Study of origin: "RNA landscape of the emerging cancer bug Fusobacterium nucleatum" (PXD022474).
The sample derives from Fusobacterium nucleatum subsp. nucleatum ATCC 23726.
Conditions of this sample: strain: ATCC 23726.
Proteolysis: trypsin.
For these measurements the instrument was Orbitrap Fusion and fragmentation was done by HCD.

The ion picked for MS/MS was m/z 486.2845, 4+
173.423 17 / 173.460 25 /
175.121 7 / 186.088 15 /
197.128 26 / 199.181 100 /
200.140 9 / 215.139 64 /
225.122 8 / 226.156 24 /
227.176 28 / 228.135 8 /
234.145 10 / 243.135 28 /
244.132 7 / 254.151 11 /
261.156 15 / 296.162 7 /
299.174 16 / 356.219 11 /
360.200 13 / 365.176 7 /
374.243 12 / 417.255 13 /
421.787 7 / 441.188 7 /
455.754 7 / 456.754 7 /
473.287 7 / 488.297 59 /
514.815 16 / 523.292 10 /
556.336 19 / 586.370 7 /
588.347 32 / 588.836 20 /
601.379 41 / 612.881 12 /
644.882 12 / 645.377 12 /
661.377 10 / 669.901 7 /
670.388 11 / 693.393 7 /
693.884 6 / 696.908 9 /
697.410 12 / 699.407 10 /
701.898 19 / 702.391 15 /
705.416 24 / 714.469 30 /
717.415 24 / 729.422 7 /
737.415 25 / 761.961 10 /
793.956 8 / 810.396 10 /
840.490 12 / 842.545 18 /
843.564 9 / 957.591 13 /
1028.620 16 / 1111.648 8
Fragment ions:
a2: 199.181
y4: 488.297
y5: 601.379
y6: 714.469
b2: 227.176
y13^2: 737.415
y13-64^2: 705.416
y12^2: 701.898
y7: 842.545
y9: 1028.620
y9^2: 514.815
int(LAN): 299.174
y8: 957.591
y3: 417.255
y11^2 isotope: 645.377
y11^2: 644.882
b3: 356.219
y14-64^2: 761.961
y14^2: 793.956
y12-64^2: 669.901
y12-17^2: 693.393
y7^2: 421.787
Top candidate: LIELANLM[Oxidation]ADKLIANRK (secure)
Modified residues: oxidation on M8 | Elemental formula: C85H152N24O25S | Monoisotopic mass: 1941.1081 Da | Error: +0.4 ppm | Bonds covered: 12 of 16 | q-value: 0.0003 | Neutral mass: 1941.109 Da | Order not shown by the fragments: L7-M8, N15-K17